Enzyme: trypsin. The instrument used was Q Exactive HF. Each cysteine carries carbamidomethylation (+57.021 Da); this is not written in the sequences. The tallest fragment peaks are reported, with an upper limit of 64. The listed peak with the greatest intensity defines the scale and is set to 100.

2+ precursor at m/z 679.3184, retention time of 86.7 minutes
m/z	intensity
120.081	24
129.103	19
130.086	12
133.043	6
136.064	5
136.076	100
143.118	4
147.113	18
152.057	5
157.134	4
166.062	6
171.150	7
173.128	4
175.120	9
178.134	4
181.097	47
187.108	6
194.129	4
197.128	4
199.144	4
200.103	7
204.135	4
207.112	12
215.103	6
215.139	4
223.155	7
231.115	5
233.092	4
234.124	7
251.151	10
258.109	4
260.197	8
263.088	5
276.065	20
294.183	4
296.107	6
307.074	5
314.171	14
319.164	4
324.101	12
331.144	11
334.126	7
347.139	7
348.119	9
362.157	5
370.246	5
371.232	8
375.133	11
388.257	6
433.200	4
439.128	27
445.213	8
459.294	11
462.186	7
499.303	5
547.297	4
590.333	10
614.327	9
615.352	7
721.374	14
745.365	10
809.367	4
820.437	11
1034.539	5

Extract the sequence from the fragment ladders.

The precursor m/z of 679.3184 at charge 2+ translates to a neutral mass of 1356.622 Da.

For the y series, read from the C-terminus and start from water plus a proton (19.018):
y1 147.113: +128.095 = K
y2 260.197: +113.084 = L/I
y3 388.257: +128.060 = Q
y4 459.294: +71.037 = A
y5 590.333: +131.039 = M
y6 721.374: +131.041 = M
y7 820.437: +99.063 = V
y9 1034.539: +214.102 = maybe D + V; order not shown
Gap between the last y ion and the whole peptide (MH+): 323.09 = maybe C(+57.02) + Y; order not shown

b series, N-terminal residue first, counted from a proton (1.007):
b2 324.101: +323.094 = maybe C(+57.02) + Y; order not shown
b3 439.128: +115.027 = D

From b 439.128, y 820.437 and the neutral mass: 99.07 = V

Reading, N- to C-terminus: (323.094 Da)DVVMMAQLK (unresolved stretches are given as masses). L is written for L/I.

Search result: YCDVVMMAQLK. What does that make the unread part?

323.094: YC[Carbamidomethyl], 323.094 by calculation
The peptide's calculated mass is 1356.624 Da.

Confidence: 0.99
Peak assignments: 129.103 = y1-H2O | 130.086 = y1-NH3 | 133.043 = imm(C(cam)) | 136.076 = imm(Y) | 147.113 = y1 | 260.197 = y2 | 296.107 = a2 | 314.171 = int(DVV) | 324.101 = b2 | 331.144 = int(MAQ) | 334.126 = int(MMA) | 362.157 = int(VMM) | 370.246 = y3-H2O | 371.232 = y3-NH3 | 375.133 = int(CDV) | 388.257 = y3 | 439.128 = b3 | 445.213 = int(DVVM) | 459.294 = y4 | 462.186 = int(MMAQ) | 590.333 = y5 | 721.374 = y6 | 820.437 = y7 | 1034.539 = y9